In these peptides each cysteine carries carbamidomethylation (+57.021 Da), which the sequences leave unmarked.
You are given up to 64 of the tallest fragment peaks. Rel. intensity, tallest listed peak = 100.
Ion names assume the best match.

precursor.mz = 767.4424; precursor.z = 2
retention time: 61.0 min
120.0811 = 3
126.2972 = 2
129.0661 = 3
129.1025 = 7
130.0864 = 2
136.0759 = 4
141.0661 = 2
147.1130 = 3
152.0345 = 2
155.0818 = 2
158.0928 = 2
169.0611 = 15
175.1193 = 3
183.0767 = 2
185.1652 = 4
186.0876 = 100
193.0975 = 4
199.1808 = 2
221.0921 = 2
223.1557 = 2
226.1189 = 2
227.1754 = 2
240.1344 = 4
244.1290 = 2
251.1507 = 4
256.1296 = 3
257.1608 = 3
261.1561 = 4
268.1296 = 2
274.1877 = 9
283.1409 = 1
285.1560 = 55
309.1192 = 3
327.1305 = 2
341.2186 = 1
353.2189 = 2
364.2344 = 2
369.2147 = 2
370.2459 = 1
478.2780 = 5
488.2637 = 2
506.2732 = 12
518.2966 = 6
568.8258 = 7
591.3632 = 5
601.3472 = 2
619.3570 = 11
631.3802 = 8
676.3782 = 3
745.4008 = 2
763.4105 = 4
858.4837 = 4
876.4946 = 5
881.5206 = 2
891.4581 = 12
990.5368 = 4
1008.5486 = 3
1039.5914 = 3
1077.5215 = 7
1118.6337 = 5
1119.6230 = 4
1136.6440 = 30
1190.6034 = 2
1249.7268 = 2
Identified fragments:
m/z 186.0876: b2
m/z 285.1560: b3
m/z 1136.6440: y11
m/z 169.0611: b2-NH3
m/z 506.2732: internal PGTLH
m/z 619.3570: internal PGTLHL
m/z 631.3802: y6
m/z 129.1025: y1-H2O
m/z 568.8258: y11 2+
m/z 518.2966: y5
m/z 1118.6337: y11-H2O
m/z 251.1507: internal LH
m/z 261.1561: y2
m/z 1119.6230: y11-NH3
m/z 147.1130: y1
m/z 256.1296: internal PGT
m/z 257.1608: a3
m/z 1039.5914: y10
m/z 369.2147: internal IPGT
m/z 881.5206: y8
m/z 155.0818: internal PG
m/z 130.0864: y1-NH3
m/z 268.1296: b3-NH3
m/z 1249.7268: y12
m/z 158.0928: a2
m/z 244.1290: y2-NH3
m/z 223.1557: internal LH-CO
m/z 364.2344: internal LHL
m/z 341.2186: internal QVI
Putative peptide: GQVIPGTLHLGSLNK
Probability correct: 99%
Not ruled out: -
Chemical formula: C68H116N20O20
Bonds covered: 9 of 14
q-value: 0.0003
Residues whose order the peaks leave open: G1-Q2, G6-T7, L8-H9, G11-L13

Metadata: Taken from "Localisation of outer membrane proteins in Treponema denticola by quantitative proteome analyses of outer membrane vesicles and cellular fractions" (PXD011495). Organism of origin: Treponema denticola ATCC 35405. The sample: strain: ATCC 35405. Peptides were generated by digestion with trypsin. Fragmentation: HCD; instrument: Q Exactive.